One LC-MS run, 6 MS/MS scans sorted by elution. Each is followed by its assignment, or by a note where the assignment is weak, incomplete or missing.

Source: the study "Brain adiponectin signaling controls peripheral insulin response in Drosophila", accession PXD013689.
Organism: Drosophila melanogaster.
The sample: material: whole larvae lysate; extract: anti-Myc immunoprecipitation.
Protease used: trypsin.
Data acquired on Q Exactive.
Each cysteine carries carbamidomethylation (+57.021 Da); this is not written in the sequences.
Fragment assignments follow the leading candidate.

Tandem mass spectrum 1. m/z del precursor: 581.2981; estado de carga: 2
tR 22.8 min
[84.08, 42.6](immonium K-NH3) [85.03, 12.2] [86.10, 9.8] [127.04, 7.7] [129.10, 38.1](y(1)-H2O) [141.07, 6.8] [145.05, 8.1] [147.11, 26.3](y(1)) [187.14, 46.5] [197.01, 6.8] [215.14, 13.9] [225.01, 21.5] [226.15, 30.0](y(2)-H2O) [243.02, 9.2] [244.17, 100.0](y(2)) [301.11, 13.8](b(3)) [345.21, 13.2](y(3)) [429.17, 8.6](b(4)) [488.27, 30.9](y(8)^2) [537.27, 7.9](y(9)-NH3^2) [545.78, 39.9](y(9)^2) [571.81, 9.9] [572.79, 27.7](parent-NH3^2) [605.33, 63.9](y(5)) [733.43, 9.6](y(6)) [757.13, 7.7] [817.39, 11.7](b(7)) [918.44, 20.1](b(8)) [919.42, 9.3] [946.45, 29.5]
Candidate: AN[+0.9840]NQKPYTPK [probable]
PTMs: deamidation on N2; Share of listed intensity explained: 71%; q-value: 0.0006; Protein match: Spectrin beta chain (beta-Spec, Q00963); Taxon: Drosophila melanogaster; Precursor neutral mass: 1160.582 Da

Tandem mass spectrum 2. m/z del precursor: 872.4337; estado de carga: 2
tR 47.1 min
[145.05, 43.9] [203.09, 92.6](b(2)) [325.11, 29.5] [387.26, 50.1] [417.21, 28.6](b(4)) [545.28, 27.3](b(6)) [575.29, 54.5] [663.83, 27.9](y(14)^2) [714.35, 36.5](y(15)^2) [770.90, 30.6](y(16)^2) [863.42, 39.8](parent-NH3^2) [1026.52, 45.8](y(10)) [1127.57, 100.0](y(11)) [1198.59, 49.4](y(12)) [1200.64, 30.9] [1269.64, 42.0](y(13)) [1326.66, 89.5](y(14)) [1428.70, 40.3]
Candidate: MALTGAATGNSSSHGPRK isolated at M+1 [probable]
PTMs: none; Share of listed intensity explained: 71%; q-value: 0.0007; Protein match: Protein smoothened (smo, P91682); Taxon: Drosophila melanogaster; Precursor neutral mass: 1742.853 Da (M+1 peak)

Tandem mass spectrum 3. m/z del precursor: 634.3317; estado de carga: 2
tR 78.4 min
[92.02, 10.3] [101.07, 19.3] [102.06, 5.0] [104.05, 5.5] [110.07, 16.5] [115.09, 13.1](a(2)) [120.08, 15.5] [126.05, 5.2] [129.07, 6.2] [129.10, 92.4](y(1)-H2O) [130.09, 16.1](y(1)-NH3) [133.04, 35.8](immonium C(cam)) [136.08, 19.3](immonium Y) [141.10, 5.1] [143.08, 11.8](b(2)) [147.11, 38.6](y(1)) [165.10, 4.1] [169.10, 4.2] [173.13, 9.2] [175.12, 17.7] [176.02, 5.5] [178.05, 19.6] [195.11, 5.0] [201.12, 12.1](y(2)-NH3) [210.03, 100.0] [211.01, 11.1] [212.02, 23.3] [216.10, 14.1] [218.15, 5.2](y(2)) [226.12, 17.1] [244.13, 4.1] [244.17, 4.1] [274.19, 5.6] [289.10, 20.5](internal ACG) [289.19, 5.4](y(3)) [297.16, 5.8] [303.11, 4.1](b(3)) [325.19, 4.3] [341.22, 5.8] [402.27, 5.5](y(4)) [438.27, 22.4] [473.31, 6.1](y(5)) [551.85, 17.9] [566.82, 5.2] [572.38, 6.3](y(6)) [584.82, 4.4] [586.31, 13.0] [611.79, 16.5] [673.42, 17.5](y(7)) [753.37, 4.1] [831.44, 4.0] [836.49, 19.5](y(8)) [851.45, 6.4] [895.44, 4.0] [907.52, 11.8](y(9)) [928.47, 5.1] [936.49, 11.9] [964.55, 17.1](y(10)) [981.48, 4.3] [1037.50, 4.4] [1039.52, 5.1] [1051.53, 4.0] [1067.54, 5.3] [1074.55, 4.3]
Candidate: AACGAYTVALAAK isolated at M+1 [secure]
PTMs: only the fixed ones; Share of listed intensity explained: 42%; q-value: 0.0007; Protein match: Translation initiation factor eIF2B subunit beta (eIF2Bbeta, O76863); Taxon: Drosophila melanogaster; Precursor neutral mass: 1266.649 Da (M+1 peak)

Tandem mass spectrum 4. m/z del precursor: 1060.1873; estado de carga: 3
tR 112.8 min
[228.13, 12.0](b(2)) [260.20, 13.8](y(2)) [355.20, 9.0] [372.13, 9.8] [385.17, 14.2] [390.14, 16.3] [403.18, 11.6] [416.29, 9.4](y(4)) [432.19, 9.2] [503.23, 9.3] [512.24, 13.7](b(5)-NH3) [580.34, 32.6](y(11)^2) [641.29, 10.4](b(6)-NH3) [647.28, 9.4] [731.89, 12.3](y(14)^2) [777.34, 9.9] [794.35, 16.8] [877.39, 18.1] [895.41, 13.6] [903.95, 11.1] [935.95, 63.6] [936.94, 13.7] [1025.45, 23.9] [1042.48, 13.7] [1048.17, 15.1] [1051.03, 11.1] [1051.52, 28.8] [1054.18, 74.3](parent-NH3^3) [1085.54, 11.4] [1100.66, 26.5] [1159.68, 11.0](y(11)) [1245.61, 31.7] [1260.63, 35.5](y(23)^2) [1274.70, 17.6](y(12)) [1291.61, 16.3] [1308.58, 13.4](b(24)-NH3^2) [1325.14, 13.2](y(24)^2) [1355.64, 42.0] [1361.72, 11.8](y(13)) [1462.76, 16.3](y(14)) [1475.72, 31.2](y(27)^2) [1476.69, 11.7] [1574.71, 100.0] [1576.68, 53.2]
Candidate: QVSDVEPEKWSSDVETSDGTSIKQEGVLK isolated at M+1 [probable]
PTMs: none; Share of listed intensity explained: 35%; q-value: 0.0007; Protein match: Larval cuticle protein 65Ab1 (Lcp65Ab1, C0HL62); Taxon: Drosophila melanogaster; Precursor neutral mass: 3177.540 Da (M+1 peak)

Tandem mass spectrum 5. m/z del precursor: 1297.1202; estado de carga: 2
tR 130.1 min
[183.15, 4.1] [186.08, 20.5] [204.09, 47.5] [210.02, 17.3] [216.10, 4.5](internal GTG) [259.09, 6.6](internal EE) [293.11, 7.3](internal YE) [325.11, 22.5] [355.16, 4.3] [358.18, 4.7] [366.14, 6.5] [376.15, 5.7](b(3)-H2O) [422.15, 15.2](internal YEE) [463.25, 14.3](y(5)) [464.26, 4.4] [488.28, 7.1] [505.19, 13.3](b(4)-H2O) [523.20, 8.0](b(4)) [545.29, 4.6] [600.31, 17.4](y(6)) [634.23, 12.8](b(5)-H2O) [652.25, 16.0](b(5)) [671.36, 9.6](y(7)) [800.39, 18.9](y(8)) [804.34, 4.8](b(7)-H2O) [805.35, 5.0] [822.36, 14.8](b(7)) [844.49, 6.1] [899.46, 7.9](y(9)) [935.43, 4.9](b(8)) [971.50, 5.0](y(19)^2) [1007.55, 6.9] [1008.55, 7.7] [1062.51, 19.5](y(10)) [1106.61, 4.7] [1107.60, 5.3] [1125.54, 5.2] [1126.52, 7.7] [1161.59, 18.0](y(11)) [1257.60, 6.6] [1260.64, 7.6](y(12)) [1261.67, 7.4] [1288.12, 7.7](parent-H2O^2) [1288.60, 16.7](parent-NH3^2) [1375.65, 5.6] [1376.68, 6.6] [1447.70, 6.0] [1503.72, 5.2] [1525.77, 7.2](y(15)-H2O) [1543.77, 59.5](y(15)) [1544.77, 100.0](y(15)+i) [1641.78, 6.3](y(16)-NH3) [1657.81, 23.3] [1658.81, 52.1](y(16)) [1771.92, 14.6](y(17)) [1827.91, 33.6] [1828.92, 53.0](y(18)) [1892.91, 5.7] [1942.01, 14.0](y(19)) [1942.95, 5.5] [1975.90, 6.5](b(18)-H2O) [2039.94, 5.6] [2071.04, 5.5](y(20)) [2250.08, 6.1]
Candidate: ETYEEIGLN[+0.9840]PADVVYVEAHGTGTK [uncertain]
Precursor neutral mass: 2592.226 Da

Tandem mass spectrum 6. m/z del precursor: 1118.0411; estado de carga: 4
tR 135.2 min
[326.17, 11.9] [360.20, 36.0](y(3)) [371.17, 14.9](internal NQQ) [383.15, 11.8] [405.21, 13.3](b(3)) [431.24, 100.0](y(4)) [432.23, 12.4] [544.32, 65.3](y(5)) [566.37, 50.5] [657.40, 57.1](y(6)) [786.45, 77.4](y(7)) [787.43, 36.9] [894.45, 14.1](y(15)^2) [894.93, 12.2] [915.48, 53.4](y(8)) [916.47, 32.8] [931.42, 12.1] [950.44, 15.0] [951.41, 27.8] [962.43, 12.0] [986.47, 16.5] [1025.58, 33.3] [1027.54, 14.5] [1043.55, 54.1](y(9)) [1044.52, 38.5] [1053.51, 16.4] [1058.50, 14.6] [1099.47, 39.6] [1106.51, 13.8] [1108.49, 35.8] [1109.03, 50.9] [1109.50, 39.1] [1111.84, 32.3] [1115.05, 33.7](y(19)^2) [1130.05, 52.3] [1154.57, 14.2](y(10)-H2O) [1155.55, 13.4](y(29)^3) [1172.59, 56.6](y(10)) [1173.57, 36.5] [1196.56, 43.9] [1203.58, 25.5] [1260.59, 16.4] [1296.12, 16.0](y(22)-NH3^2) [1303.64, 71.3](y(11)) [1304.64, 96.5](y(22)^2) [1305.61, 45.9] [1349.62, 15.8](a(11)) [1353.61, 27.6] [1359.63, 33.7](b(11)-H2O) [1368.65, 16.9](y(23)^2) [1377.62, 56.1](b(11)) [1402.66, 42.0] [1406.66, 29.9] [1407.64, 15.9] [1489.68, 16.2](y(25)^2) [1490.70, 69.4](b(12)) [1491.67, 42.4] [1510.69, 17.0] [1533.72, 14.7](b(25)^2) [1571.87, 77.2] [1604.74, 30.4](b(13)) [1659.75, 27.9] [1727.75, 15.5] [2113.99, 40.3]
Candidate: LYQQLDDKDEEINQQSQ[+0.9840]YAEQLKEQVMEQEELIANAR isolated at M+1 [outside chance]; LYQQLDDKDEEINQQSQYAEQLKEQVMEQEELIANAR isolated at M+2 [outside chance]; LYQQLDDKDEEINQQ[+0.9840]SQYAEQLKEQVMEQEELIANAR isolated at M+1 [outside chance]; LYQQLDDKDEEINQQSQYAEQ[+0.9840]LKEQVMEQEELIANAR isolated at M+1 [outside chance]
Protein match: Kinesin heavy chain (Khc, P17210); Taxon: Drosophila melanogaster; Precursor neutral mass: 4468.135 Da (M+1 peak)